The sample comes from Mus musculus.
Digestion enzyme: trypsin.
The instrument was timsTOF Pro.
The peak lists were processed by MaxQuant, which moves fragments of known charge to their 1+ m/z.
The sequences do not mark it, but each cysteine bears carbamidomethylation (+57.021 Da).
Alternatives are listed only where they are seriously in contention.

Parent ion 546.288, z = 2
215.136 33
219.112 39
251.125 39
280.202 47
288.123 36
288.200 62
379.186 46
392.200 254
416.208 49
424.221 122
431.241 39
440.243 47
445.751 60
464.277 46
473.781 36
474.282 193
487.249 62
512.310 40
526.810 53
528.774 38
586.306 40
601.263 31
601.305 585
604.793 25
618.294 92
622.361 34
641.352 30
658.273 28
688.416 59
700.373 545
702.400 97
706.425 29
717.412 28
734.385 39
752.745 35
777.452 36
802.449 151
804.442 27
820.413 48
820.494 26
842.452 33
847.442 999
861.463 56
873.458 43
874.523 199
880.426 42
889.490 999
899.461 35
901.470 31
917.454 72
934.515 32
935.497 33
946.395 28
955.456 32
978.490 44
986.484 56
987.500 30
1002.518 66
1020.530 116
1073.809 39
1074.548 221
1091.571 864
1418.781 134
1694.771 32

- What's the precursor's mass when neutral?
  It comes to 1090.561 Da, via (m/z − 1.00728) × 2.

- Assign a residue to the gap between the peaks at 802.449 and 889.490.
  A gap of 87.041 fits serine (S), residue mass 87.032.

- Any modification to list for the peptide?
  Yes, the peptide carries hydroxyisobutyrylation on K5.

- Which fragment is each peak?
  y2+ +IR = 288.20, y3+ +W = 474.28, y4+ +K[hydroxyisobutyryl] = 688.42, y5+ +N = 802.45, y6+ +S = 889.49, y7+ +M = 1020.53, b5+ = 618.29, b7+ +WI = 917.45, y7-H2O+ = 1002.52, b5-NH3+ = 601.26, p+ = 1091.57

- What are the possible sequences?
  AMSNK[hydroxyisobutyryl]WIR, 0.90